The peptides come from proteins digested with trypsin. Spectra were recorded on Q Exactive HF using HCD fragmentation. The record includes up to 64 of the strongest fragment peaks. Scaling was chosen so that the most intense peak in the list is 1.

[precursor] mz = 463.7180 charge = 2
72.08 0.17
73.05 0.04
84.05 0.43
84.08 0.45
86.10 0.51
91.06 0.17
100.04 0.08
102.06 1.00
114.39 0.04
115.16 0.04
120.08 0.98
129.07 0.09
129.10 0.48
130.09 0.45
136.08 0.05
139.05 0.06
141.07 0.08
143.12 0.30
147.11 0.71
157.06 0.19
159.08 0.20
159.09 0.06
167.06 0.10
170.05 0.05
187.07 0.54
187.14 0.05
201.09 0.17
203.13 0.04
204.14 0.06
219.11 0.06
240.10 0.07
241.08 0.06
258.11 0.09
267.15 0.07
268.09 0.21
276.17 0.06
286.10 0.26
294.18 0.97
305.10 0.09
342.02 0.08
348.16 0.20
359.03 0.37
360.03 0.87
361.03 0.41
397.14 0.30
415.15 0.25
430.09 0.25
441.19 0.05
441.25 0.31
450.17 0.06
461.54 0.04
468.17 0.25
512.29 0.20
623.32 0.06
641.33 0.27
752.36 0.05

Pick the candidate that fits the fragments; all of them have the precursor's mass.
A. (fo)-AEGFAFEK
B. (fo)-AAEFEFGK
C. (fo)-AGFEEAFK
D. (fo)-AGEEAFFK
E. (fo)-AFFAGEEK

Choice D, (fo)-AGEEAFFK. The matched b and y ions number 4 for A, 3 for B, 4 for C, 9 for D and 2 for E.

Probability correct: 85%
Assigned peaks:
102.06,immonium E
120.08,immonium F
294.18,y(2)+
147.11,y(1)+
187.07,int. GE
129.10,y(1)-H2O+
130.09,y(1)-NH3+
84.08,immonium K-NH3
84.05,immonium E-H2O
441.25,y(3)+
397.14,b(4)-H2O+
641.33,y(5)+
286.10,b(3)+
468.17,b(5)-H2O+
415.15,b(4)+
268.09,b(3)-H2O+
348.16,int. EAF
512.29,y(4)+
159.08,int. GE-CO
157.06,b(2)+
201.09,int. EA
129.07,a(2)+
258.11,a(3)+
100.04,b(1)+
623.32,y(5)-H2O+
139.05,b(2)-H2O+
276.17,y(2)-H2O+
219.11,int. AF
752.36,y(6)-H2O+